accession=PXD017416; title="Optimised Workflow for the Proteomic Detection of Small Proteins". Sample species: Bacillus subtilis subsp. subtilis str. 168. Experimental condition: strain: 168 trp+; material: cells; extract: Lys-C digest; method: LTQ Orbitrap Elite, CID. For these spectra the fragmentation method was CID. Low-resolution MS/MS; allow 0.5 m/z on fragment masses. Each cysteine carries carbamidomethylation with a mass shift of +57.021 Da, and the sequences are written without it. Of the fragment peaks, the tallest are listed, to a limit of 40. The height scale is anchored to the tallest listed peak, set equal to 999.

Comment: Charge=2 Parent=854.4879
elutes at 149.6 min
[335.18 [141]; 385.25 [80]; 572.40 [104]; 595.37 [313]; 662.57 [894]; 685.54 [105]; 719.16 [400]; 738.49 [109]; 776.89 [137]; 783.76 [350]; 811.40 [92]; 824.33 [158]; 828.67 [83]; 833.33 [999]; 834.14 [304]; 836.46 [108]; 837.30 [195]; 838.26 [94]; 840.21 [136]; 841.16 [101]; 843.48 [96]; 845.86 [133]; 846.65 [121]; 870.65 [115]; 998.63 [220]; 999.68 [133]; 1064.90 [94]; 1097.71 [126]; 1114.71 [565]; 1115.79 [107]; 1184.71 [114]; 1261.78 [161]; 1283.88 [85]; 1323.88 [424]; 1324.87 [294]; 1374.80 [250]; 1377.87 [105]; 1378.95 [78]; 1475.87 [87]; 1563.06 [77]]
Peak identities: 572.40: y5; 685.54: y6 +I; 870.65: y8 +NA; 998.63: y9 +Q; 1097.71: y10 +V; 1323.88: y12 +PE; 662.57: y12^2; 719.16: y13^2 +L; 783.76: y14^2 +E; 385.25: b3 +(+43.01)-VEL; 1377.87: b12; 845.86: precursor-H2O^2; 999.68: y9 isotope; 1324.87: y12 isotope; 1378.95: b12 isotope
Sequence: (+43.01)-VELPEVQNAIQIALK, 0.80
Precursor neutral mass: 1706.961 Da